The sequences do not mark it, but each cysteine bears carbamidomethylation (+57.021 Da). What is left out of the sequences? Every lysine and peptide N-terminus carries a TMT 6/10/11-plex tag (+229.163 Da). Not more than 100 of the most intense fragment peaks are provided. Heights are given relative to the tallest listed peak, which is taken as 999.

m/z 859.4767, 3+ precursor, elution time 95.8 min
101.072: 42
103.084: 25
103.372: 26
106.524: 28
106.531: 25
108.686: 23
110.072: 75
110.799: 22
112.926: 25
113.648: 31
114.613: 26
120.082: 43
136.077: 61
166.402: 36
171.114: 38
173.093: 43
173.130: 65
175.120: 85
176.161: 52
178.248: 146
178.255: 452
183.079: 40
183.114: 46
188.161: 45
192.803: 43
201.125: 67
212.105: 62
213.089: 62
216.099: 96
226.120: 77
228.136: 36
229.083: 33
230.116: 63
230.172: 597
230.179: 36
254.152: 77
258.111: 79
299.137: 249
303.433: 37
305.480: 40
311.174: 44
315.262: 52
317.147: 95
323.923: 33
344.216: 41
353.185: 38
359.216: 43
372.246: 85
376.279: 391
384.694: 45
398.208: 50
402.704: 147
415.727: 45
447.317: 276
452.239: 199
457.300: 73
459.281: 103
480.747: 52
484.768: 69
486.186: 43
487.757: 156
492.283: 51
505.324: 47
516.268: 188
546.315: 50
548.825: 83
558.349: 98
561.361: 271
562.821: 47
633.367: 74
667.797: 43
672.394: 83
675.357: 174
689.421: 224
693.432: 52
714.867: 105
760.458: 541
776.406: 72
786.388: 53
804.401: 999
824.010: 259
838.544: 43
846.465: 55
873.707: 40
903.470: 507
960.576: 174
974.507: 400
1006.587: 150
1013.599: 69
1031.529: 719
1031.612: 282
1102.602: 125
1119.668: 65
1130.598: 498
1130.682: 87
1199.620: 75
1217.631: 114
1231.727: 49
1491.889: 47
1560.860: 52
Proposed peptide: AASSEEVAGVSQTVATVAQNAK
Estimated confidence: firm
Molecular formula: C103[13C]8H188N28[15N]2O39
Calculated mass: 2575.3859 Da
Explained intensity: 64%
Bond coverage: 19 of 21
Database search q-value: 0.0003
Source protein: Methyl-accepting chemotaxis sensory transducer (Dhaf_4040, B8FT34)
Taxon: Desulfitobacterium hafniense
Ions assigned:
376.279	y1+
447.317	y2+
561.361	y3+
689.421	y4+
760.458	y5+
960.576	y7+
1031.612	y8+
1130.682	y9+
1231.727	y10+
372.246	b2+
459.281	b3+
546.315	b4+
675.357	b5+
804.401	b6+
903.470	b7+
974.507	b8+
1031.529	b9+
1130.598	b10+
1217.631	b11+
672.394	y4-NH3+
1013.599	y8-H2O+
786.388	b6-H2O+
1199.620	b11-H2O+
776.406	a6+
1102.602	a10+
171.114	int. VA
173.093	int. AT
173.130	int. TV-CO
183.114	int. TV-H2O
201.125	int. TV
212.105	int. QT-H2O
216.099	int. SQ
228.136	int. VAG
230.116	int. QT
299.137	int. SQT-H2O
317.147	int. SQT
101.072	Q immonium
230.172	whole tag

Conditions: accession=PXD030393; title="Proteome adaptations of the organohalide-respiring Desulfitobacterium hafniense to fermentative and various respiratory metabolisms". Sample species: Desulfitobacterium hafniense DCB-2. Sample details: strain: DCB-2; material: cells; extract: OFF-Gel peptide fraction; fraction: 02. Proteins were digested with trypsin. The mass spectrometer used was Orbitrap Fusion Lumos, with HCD as the fragmentation method.